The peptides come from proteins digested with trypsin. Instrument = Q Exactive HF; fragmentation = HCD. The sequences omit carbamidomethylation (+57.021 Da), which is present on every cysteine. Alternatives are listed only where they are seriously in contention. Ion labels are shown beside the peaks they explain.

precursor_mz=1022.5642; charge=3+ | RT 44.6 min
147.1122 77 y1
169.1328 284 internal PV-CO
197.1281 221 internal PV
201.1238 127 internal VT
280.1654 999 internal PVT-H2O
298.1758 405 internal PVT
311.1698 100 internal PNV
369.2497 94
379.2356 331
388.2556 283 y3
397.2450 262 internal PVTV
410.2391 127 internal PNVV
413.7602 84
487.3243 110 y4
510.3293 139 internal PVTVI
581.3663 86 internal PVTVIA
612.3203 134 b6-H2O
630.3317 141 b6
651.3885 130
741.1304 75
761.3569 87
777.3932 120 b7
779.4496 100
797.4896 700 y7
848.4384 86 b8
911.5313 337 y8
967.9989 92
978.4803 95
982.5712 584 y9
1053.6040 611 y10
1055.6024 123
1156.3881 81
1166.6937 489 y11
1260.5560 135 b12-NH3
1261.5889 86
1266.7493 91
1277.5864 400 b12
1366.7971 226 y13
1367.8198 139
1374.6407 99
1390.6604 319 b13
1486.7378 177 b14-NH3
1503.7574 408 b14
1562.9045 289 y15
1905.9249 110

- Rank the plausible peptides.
  1) IGMTQVFAENGELIPVTVIAANPNVVLQK - 99%